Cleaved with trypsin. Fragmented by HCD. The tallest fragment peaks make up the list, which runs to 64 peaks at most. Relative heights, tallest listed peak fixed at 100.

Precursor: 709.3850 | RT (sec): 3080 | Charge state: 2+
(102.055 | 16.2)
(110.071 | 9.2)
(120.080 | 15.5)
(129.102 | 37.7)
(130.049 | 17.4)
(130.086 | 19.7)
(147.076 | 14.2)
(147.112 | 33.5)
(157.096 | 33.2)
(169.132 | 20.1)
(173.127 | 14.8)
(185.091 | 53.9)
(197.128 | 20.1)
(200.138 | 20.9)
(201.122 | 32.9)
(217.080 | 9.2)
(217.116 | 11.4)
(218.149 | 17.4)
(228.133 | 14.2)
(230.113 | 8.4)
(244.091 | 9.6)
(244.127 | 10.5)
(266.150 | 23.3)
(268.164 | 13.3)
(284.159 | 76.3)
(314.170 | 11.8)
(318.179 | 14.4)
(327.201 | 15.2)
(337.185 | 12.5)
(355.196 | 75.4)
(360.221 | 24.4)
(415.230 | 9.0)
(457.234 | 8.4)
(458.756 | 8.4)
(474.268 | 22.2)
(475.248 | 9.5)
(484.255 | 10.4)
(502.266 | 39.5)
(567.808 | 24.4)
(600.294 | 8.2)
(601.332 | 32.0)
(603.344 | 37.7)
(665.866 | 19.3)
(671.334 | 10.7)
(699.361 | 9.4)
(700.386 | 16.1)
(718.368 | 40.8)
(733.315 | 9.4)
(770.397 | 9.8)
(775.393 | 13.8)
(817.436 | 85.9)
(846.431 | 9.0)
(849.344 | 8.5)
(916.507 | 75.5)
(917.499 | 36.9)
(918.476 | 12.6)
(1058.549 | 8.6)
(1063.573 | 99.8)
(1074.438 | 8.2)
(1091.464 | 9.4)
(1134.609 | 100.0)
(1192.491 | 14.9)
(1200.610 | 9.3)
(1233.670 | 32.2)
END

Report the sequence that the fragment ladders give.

Converting the precursor at m/z 709.3850 (2+) to neutral mass gives 1416.755 Da.

y ladder, read from the C-terminal end, beginning with water plus a proton (19.018):
y1 147.112: +128.094 = K
y2 218.149: +71.037 = A
y4 360.221: +142.072 = possibly A + A
y5 475.248: +115.027 = D
y6 603.344: +128.096 = K
y7 718.368: +115.024 = D
y8 817.436: +99.068 = V
y9 916.507: +99.071 = V
y10 1063.573: +147.066 = F
y11 1134.609: +71.036 = A
y12 1233.670: +99.061 = V
From the final y ion to the whole peptide (MH+): 184.09 = possibly P + S (order not shown)

From the N-terminus, the b series, with one proton (1.007) as its origin:
b2 185.091: +184.084 = possibly P + S (order not shown)
b3 284.159: +99.068 = V
b4 355.196: +71.037 = A
b5 502.266: +147.070 = F
b6 601.332: +99.066 = V
b 1058.549: +457.217 = a gap (residues unknown)
b 1200.610: +142.061 = possibly A + A
From the last b ion to the whole peptide (MH+, less water): 199.14 = possibly A + K (order not shown)

The steps fix (184.084 Da)VAFVVDKD(142.061 Da)AK, where a mass stands for residues that they leave open.

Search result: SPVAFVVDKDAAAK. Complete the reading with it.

Gap 184.084 -> SP (184.085)
Gap 142.061 -> AA (142.074)
Its calculated mass is 1416.761 Da, and the precursor gives 1416.755.

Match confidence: near certain
Fragment annotation: y1 (147.112) | y2 (218.149) | y4 (360.221) | y5 (475.248) | y6 (603.344) | y7 (718.368) | y8 (817.436) | y9 (916.507) | y9²⁺ (458.756) | y10 (1063.573) | y11 (1134.609) | y11²⁺ (567.808) | y12 (1233.670) | y13²⁺ (665.866) | b2 (185.091) | b3 (284.159) | b4 (355.196) | b5 (502.266) | b6 (601.332) | b10 (1058.549) | b12 (1200.610) | y1-H2O (129.102) | y1-NH3 (130.086) | y2-H2O (200.138) | y2-NH3 (201.122) | y5-H2O (457.234) | b3-H2O (266.150) | b4-H2O (337.185) | b5-H2O (484.255) | a2 (157.096) | a4 (327.201) | a5 (474.268) | precursor-H2O²⁺ (700.386) | internal-PV-CO (169.132) | internal-PV (197.128) | internal-DK (244.127) | internal-PVA (268.164) | internal-VVD (314.170) | internal-VAF (318.179) | internal-PVAF (415.230) | imm. F (120.080)